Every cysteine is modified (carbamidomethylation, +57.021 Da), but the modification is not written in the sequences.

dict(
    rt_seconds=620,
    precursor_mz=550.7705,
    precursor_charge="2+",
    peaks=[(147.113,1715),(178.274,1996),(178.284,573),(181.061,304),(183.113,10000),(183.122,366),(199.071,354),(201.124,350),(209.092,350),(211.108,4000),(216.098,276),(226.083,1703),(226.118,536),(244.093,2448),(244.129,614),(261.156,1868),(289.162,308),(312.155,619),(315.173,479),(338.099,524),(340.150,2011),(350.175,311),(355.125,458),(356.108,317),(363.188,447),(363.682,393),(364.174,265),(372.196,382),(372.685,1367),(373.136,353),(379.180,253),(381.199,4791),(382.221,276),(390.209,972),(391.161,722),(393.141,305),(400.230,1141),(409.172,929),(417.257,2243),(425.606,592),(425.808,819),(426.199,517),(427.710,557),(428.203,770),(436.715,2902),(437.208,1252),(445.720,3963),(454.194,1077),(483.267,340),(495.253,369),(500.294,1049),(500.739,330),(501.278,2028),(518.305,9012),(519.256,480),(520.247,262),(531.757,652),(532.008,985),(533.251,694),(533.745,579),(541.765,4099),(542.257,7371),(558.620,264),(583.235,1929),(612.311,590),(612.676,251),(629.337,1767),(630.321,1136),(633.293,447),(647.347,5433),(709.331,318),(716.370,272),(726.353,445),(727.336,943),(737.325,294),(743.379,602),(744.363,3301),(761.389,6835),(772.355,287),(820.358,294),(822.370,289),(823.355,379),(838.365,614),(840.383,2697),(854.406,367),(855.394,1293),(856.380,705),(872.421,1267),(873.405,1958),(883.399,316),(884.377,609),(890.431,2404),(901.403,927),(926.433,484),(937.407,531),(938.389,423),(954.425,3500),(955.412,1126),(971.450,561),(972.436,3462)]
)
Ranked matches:
#1 (-17.03)-QVENETRNK (secure, 99%)
PTMs: cyclisation to pyroglutamate on the N-terminus
Molecular formula: C44H73N15O18
Calculated monoisotopic mass: 1099.5258 Da
Precursor error: +0.6 ppm
Explained intensity: 76%
Source protein: Leucine zipper protein 1 (LUZP1, Q86V48)
Observed mass: 1099.526 Da
Residues the ladder does not order: none
Assignments: y1 = 147.113; a2 = 183.113; b2 = 211.108; internal-EN-CO = 216.098; internal-EN-H2O = 226.083; internal-EN = 244.093; y2-NH3 = 244.129; y2 = 261.156; a3 = 312.155; y5-H2O 2+ = 315.173; b3 = 340.150; internal-ENE-H2O = 355.125; y6-H2O 2+ = 372.196; y6-NH3 2+ = 372.685; internal-ENE = 373.136; y6 2+ = 381.199; y3-NH3 = 400.230; y3 = 417.257; a4 = 426.199; y7-H2O 2+ = 436.715; y7-NH3 2+ = 437.208; y7 2+ = 445.720; b4 = 454.194; y8 2+ = 495.253; y4-H2O = 500.294; y4-NH3 = 501.278; y4 = 518.305; precursor-H2O 2+ = 541.765; precursor-NH3 2+ = 542.257; b5 = 583.235; y5-H2O = 629.337; y5-NH3 = 630.321; y5 = 647.347; y6-H2O = 743.379; y6-NH3 = 744.363; y6 = 761.389; b7-H2O = 822.370; b7-NH3 = 823.355; b7 = 840.383; y7-H2O = 872.421; y7-NH3 = 873.405; y7 = 890.431; a8 = 926.433; b8-NH3 = 937.407; b8 = 954.425

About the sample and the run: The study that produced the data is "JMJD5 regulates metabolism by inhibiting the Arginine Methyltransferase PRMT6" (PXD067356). The study covers Homo sapiens and Mus musculus. Sample details: genotype: JMJD5 wild type. Proteolytic enzyme: trypsin. Fragmentation: HCD; instrument: Orbitrap Fusion Lumos.